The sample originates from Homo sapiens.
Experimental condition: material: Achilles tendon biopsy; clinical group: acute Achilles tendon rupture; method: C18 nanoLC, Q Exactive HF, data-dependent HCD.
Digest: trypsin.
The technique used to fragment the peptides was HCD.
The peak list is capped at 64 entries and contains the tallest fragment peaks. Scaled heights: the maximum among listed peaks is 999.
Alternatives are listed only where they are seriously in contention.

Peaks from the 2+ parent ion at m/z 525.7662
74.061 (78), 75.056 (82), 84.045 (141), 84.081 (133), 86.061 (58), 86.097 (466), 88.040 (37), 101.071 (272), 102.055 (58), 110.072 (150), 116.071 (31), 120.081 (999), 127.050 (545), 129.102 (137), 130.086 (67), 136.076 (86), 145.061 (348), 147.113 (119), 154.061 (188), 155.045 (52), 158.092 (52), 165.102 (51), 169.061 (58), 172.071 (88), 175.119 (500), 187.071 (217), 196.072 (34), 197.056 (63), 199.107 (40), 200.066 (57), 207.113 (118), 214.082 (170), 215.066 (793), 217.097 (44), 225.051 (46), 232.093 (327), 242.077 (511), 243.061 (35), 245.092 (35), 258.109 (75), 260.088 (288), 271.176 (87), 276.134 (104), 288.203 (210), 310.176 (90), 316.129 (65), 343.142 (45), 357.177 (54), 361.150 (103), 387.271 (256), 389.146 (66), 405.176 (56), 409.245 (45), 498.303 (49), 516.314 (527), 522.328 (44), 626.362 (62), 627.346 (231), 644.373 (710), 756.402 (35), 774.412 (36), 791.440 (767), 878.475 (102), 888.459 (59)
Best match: [Carbamidomethyl]-DSFQEVLR 85% / D[Carbamidomethyl]SFQEVLR 5%
Modifications: carbamidomethylation on the N-terminus
Elemental formula: C45H71N13O16
Theoretical neutral mass: 1049.5142 Da
Explained intensity: 65%
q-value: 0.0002
Species: Homo sapiens
Neutral mass: 1049.518 Da
Interpreted peaks for the leading candidate: E-H2O immonium = 84.045, L/I immonium = 86.097, D immonium = 88.040, Q immonium = 101.071, E immonium = 102.055, F immonium = 120.081, a1 = 145.061, y1-NH3 = 158.092, y1 = 175.119, a2 = 232.093, b2-H2O = 242.077, int. QE = 258.109, b2 = 260.088, y2-NH3 = 271.176, int. FQ = 276.134, y2 = 288.203, int. QEV = 357.177, y3 = 387.271, b3-H2O = 389.146, int. FQE = 405.176, y4-H2O = 498.303, y4 = 516.314, y5-H2O = 626.362, y5-NH3 = 627.346, y5 = 644.373, y6-NH3 = 774.412, y6 = 791.440, y7 = 878.475